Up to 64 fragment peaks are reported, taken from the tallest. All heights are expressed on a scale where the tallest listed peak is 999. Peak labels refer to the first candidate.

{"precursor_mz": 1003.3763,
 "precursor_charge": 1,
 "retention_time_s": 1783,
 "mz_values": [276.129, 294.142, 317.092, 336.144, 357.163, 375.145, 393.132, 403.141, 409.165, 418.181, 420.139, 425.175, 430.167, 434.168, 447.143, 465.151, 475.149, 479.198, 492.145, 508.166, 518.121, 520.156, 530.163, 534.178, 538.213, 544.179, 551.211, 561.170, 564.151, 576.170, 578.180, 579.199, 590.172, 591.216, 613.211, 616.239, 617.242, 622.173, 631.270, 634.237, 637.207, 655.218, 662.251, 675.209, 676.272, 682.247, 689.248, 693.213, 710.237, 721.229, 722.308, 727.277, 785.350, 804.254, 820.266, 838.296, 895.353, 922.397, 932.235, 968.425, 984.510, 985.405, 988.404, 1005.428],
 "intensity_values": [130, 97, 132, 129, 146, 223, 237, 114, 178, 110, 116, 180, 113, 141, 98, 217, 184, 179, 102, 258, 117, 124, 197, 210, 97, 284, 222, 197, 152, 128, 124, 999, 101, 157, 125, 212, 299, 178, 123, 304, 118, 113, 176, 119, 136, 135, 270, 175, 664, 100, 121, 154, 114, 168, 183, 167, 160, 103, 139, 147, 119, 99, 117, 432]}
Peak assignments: 294.142 [y2 +QF], 393.132 [b3 +NYD], 508.166 [b4 +D], 579.199 [b5 +A], 710.237 [b6 +M], 838.296 [b7 +Q], 276.129 [y2-H2O], 693.213 [b6-NH3], 551.211 [a5], 682.247 [a6], 465.151 [internal YDDA]
Putative IDs: {"NYDDAMQF": "99%"}
Elemental formula: C43H58N10O16S
Matched intensity: 28%
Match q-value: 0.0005
Measured neutral mass: 1002.369 Da

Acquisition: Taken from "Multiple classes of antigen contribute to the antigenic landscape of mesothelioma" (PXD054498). This sample is of Homo sapiens origin. Conditions of this sample: material: pleural effusion cells; clinical group: epithelioid malignant pleural mesothelioma; extract: HLA class I peptides (W6/32 immunoprecipitation). Digestion enzyme: none used. Instrument | Bruker Daltonics timsTOF series.